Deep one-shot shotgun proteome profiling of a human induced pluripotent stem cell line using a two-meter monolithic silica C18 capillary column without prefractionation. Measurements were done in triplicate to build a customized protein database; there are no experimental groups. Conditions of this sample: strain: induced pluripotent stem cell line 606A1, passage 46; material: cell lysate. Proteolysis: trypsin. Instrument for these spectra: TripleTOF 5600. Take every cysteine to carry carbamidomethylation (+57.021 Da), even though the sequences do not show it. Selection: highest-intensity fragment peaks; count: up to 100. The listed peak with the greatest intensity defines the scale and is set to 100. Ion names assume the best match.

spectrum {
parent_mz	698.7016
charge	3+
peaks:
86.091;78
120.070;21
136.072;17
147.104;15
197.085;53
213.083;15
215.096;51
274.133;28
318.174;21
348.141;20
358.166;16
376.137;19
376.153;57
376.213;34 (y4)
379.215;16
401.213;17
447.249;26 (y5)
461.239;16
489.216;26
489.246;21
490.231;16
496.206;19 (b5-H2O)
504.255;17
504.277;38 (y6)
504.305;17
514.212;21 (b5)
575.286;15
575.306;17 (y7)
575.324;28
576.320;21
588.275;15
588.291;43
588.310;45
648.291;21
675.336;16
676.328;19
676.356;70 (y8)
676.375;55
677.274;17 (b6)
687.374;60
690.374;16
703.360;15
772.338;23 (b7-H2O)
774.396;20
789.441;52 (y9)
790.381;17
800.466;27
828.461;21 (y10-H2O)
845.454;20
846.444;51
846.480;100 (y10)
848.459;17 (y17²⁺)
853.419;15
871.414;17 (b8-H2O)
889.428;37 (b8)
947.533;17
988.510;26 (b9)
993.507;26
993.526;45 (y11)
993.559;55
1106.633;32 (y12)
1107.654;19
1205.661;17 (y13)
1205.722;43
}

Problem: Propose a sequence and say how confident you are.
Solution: [Acetyl]-TASPDYLVVLFGITAGATGAK, 0.99